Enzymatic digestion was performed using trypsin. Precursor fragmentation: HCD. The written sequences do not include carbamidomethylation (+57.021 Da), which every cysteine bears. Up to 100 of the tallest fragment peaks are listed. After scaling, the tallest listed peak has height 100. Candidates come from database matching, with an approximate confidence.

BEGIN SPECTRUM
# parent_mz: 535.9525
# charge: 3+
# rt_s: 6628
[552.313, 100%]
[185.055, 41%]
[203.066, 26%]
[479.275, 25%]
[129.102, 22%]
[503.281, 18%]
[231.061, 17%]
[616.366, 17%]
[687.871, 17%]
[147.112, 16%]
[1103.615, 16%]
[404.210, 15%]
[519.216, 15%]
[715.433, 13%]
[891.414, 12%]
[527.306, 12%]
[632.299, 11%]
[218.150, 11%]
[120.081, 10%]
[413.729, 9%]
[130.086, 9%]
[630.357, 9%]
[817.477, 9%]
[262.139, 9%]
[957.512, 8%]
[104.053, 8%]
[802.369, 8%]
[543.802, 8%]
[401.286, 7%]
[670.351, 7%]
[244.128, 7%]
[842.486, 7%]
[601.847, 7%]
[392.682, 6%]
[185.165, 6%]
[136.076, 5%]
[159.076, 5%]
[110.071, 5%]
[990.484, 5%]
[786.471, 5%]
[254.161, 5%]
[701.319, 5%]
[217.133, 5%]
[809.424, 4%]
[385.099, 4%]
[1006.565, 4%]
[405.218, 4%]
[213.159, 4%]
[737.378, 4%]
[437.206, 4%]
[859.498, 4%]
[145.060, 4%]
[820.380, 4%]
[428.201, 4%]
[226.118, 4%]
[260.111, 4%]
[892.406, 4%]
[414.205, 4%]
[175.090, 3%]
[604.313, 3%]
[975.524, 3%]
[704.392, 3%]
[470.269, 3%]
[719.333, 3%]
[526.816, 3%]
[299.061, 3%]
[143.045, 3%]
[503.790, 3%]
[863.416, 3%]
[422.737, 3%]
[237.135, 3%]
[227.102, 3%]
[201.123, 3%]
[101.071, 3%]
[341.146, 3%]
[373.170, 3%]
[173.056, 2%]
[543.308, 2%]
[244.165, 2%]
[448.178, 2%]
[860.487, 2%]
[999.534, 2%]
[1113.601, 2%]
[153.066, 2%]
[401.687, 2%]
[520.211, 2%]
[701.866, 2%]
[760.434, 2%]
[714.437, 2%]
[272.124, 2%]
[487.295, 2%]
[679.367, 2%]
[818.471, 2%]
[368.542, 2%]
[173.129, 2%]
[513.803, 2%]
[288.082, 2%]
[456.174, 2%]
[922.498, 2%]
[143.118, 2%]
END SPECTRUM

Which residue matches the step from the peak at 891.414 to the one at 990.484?
That is a gap of 99.070, so it matches valine (V) (residue mass 99.068).

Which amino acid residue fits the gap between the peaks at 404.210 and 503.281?
Delta = 99.071; match: valine (V) (residue mass 99.068).

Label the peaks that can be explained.
147.112 = y1 | 218.150 = y2 | 404.210 = y4 | 503.281 = y5 | 616.366 = y6 | 715.433 = y7 | 786.471 = y8 | 448.178 = b3 | 519.216 = b4 | 260.111 = b4^2 | 632.299 = b5 | 719.333 = b6 | 820.380 = b7 | 891.414 = b8 | 990.484 = b9 | 129.102 = y1-H2O | 130.086 = y1-NH3 | 201.123 = y2-NH3 | 701.319 = b6-H2O | 802.369 = b7-H2O | 401.687 = b7-H2O^2 | 437.206 = b8-H2O^2 | 863.416 = a8 | 104.053 = imm M

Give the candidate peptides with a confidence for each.
1) RCMALSTAVLVGEAK: 99%

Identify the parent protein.
Methylmalonate-semialdehyde/malonate-semialdehyde dehydrogenase [acylating], mitochondrial (ALDH6A1, Q02252), residues 316 to 330.

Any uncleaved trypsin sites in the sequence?
1, C-terminal to R1.

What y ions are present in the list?
y1, y2, y4, y5, y6, y7 and y8.